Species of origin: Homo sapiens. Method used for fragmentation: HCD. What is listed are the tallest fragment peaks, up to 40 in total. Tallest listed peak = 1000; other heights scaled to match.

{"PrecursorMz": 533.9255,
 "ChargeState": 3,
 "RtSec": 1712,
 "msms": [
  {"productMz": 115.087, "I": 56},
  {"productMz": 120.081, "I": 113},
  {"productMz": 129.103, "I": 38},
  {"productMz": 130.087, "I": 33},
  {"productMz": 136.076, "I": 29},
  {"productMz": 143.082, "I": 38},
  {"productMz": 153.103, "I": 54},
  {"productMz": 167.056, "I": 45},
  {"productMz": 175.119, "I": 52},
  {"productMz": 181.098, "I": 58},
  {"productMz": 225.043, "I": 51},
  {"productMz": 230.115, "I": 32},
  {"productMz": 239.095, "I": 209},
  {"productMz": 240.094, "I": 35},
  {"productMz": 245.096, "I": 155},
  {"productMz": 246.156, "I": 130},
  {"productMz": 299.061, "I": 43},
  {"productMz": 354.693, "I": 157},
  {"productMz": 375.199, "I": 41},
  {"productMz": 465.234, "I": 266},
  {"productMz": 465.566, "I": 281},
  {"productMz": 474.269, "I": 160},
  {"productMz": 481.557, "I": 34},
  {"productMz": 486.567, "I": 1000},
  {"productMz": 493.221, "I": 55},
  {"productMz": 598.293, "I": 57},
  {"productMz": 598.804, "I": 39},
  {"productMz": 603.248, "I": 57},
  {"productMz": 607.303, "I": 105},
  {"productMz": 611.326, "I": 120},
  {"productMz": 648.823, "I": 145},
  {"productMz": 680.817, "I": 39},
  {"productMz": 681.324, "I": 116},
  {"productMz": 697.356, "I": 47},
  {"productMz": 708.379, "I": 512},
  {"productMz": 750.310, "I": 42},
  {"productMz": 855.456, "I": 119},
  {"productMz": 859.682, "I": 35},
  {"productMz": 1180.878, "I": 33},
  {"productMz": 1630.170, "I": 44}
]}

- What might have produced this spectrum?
  AAPM[Oxidation]ETQFPHVEAR [0.99]

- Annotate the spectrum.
  175.12 -> y(1), 246.16 -> y(2), 375.20 -> y(3), 474.27 -> y(4), 611.33 -> y(5), 708.38 -> y(6), 354.69 -> y(6)(2+), 855.46 -> y(7), 607.30 -> y(10)(2+), 680.82 -> y(11)(2+), 486.57 -> y(12)(3+), 143.08 -> b(2), 598.29 -> y(10)-H2O(2+), 648.82 -> y(11)-CH4SO(2+), 681.32 -> b(7)-CH4SO, 115.09 -> a(2), 603.25 -> internal PM[Oxidation]ETQ, 750.31 -> internal PM[Oxidation]ETQF, 120.08 -> imm F